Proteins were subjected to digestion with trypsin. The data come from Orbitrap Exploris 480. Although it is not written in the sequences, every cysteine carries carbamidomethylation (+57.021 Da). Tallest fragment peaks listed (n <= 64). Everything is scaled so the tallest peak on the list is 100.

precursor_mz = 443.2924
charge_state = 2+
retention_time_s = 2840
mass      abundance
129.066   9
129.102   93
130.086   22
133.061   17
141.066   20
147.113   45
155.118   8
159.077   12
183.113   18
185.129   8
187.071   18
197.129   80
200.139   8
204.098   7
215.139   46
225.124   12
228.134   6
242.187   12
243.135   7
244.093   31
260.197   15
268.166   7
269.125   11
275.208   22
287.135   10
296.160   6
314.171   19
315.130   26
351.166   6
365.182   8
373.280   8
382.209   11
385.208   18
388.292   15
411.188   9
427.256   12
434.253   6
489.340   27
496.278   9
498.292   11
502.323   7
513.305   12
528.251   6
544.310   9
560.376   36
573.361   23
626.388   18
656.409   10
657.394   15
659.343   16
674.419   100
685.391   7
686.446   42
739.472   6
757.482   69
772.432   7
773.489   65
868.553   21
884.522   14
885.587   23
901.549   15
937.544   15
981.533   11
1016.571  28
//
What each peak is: y1+ = 147.11, y2+ = 260.20, y3+ = 373.28, y4+ = 502.32, y5+ = 573.36, y6+ = 686.45, y7+ = 757.48, b2+ = 200.14, b5+ = 513.31, b6+ = 626.39, b7+ = 739.47, y1-H2O+ = 129.10, y1-NH3+ = 130.09, y2-H2O+ = 242.19, b2-NH3+ = 183.11, b5-NH3+ = 496.28, AIAE internal = 385.21, IAEI internal = 427.26
Putative IDs: {"KAIAEILK": "confident, 99%"}
Mods: none
Theoretical neutral mass: 884.5695 Da
Mass error: +0.8 ppm
Intensity explained: 33%
Bond coverage: 7 of 7
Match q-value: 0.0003
Residues whose order the peaks leave open: none
Apparently also in the isolation window: ELADQVNATLKK/3 at m/z 443.92, with b2+ = 243.14, y2+ = 275.21, b3+ = 314.17, y3+ = 388.29, y4+ = 489.34, y5+ = 560.38, y6+ = 674.42, y7+ = 773.49, y8+ = 901.55, y9+ = 1016.57